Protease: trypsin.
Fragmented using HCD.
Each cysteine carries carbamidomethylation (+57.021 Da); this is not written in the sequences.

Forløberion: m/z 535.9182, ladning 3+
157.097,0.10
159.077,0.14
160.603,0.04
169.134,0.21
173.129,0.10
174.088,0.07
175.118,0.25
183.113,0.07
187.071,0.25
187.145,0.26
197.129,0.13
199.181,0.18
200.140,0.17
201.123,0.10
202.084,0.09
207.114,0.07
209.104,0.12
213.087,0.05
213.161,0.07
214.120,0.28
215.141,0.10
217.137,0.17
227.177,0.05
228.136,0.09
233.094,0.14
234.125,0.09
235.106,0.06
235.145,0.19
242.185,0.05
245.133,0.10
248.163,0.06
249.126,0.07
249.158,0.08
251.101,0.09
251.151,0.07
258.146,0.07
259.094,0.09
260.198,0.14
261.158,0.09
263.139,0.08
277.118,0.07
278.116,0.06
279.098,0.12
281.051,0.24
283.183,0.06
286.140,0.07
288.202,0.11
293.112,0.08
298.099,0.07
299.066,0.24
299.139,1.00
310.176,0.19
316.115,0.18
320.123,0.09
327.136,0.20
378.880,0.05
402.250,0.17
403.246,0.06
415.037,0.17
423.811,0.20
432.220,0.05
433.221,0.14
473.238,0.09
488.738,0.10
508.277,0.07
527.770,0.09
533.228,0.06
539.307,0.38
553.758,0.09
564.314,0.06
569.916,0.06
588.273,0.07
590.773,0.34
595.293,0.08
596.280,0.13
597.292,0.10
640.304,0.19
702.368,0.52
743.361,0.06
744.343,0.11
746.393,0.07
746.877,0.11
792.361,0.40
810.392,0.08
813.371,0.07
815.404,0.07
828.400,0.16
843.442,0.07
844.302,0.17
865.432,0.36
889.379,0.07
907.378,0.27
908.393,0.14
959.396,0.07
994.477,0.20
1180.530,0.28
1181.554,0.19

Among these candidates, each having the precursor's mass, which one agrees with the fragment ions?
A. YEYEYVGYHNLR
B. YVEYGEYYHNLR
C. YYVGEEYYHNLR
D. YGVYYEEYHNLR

Option: C; peptide: YYVGEEYYHNLR.

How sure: 99%
Peaks accounted for: y1 (175.118); internal VGE (286.140); y2 (288.202); a2 (299.139); internal GEE (316.115); b2 (327.136); y3 (402.250); y6++ (433.221); y7-H2O++ (488.738); y4 (539.307); y8-NH3++ (553.758); y9++ (590.773); y10++ (640.304); y5 (702.368); y6 (865.432); y7 (994.477); y9 (1180.530)